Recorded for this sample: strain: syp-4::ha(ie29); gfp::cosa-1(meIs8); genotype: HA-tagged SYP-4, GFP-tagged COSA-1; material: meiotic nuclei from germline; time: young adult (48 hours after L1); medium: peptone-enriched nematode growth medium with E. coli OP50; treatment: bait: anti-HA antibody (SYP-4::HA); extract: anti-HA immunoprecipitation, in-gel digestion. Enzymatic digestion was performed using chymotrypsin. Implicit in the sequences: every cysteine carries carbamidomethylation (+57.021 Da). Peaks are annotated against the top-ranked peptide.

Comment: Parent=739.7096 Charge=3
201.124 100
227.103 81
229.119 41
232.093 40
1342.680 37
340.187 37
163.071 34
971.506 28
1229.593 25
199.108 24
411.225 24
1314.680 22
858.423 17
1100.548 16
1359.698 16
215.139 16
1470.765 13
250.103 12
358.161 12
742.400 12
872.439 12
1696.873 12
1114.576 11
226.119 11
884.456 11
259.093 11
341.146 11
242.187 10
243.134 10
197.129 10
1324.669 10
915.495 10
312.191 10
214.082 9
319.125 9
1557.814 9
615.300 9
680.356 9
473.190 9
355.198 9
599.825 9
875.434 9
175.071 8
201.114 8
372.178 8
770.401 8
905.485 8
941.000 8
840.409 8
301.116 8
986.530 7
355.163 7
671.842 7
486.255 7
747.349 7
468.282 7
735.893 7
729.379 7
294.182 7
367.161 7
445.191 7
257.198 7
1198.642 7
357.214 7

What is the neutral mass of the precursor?
(m/z − 1.00728) × 3 = 2216.107 Da.

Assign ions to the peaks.
- 163.071: y2 +GS
- 250.103: y3 +S
- 747.349: y8
- 1359.698: y13
- 680.356: y13++
- 229.119: b2 +DL
- 358.161: b3 +E
- 473.190: b4 +D
- 729.379: b6 +KK
- 858.423: b7 +E
- 971.506: b8 +I
- 486.255: b8++
- 1100.548: b9 +E
- 1229.593: b10 +E
- 615.300: b10++
- 1342.680: b11 +L
- 671.842: b11++
- 1470.765: b12 +K
- 735.893: b12++
- 1696.873: b14 +PE
- 905.485: b15++ +I
- 941.000: b16++ +A
- 232.093: y3-H2O
- 319.125: y4-H2O
- 840.409: b7-H2O
- 1324.669: b11-H2O
- 201.124: a2
- 445.191: a4
- 1314.680: a11
- 175.071: internal SS
- 199.108: internal PE-CO
- 215.139: internal LE-CO
- 227.103: internal PE
- 242.187: internal LK
- 243.134: internal LE
- 257.198: internal KK
- 259.093: internal EE
- 340.187: internal PEI
- 355.198: internal KPE
- 372.178: internal EIE
- 411.225: internal PEIA
- 468.282: internal ELKP

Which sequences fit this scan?
DLEDKKEIEELKPEIASSGS, probability 99%

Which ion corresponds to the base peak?
That peak, m/z 201.124, is a2: the first 2 residues (DL), charge 1+, minus CO.

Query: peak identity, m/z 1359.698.
Peak m/z 1359.698 -> y13: the last 13 residues (IEELKPEIASSGS), charge 1+.

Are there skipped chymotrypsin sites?
2: after L2 and L11.

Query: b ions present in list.
b2, b3, b4, b6, b7, b8, b9, b10, b11, b12, b14, b15 and b16.